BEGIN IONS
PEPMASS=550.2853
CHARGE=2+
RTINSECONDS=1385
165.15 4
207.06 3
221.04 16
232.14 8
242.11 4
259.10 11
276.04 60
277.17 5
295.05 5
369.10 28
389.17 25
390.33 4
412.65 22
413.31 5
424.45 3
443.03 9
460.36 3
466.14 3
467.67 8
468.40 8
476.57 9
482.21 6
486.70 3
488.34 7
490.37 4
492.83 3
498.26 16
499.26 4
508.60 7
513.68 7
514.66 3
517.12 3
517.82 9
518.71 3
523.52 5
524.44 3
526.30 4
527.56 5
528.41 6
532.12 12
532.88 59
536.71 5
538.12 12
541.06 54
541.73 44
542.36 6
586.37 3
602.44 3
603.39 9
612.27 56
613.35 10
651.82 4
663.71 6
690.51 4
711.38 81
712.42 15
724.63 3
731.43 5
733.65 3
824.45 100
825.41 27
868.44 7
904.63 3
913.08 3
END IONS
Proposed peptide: FQIVNEHGR [99%]
Modifications: none | Matched intensity: 62% | Neutral mass: 1098.556 Da
Fragment matches:
232.14	y2
259.10	b2-NH3
276.04	b2
369.10	y3
389.17	b3
390.33	b3 13C
412.65	y7²⁺
488.34	b4
498.26	y4
499.26	y4 13C
541.06	p-H2O²⁺
602.44	b5
612.27	y5
613.35	y5 13C
711.38	y6
712.42	y6 13C
731.43	b6
824.45	y7
825.41	y7 13C
868.44	b7

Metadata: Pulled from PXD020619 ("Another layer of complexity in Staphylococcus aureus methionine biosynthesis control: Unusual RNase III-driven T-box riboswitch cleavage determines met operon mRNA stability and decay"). Sampled organism(s): Staphylococcus aureus subsp. aureus str. Newman. Sample details: strain: Newman; material: cells; medium: chemically defined medium without methionine; treatment: methionine addition after methionine deprivation; dose: 10 mM methionine; time: 60 min after methionine addition; method: Orbitrap Elite, label-free. The proteins were cleaved with trypsin. How were the ions fragmented? By CID. The fragment scans are low resolution (about ±0.5 m/z).